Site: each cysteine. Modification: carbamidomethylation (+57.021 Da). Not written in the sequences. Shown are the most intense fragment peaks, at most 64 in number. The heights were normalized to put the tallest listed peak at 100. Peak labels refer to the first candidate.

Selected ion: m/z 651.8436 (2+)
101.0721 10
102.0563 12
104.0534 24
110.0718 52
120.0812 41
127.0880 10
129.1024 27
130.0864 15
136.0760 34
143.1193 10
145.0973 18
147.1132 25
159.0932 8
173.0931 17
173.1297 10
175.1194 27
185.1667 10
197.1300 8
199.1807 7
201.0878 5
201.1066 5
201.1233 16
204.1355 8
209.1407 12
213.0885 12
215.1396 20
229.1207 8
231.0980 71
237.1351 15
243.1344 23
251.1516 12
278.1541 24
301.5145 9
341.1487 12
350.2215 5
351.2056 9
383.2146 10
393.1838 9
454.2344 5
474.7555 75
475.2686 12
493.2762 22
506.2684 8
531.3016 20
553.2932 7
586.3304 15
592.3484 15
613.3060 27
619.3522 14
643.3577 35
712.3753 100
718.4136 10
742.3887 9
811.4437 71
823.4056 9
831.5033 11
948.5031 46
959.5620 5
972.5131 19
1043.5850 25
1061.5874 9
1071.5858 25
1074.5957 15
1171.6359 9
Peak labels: 129.1024 = y1-H2O, 147.1132 = y1, 278.1541 = y2, 104.0534 = immonium M, 130.0864 = y1-NH3, 1074.5957 = y9, 586.3304 = y10++, 619.3522 = y5, 831.5033 = y7, 718.4136 = y6, 101.0721 = immonium Q, 351.2056 = y6-NH3++, 393.1838 = y3, 1171.6359 = y10, 506.2684 = y4, 201.1066 = a2, 959.5620 = y8
Top hit: MPDQLVILDMK
Estimated probability: 99%
Could also be: -
Monoisotopic mass: 1301.6723 Da; Error: +0.2 ppm; Backbone bonds with an ion: 10 of 10; Observed mass: 1301.673 Da; Residues the ladder does not order: none

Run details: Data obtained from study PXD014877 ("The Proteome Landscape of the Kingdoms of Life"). Recorded for this sample: organism: Gallus gallus; fraction: high-pH fraction 7. Cleaved with trypsin. Run on Q Exactive, fragmented with HCD.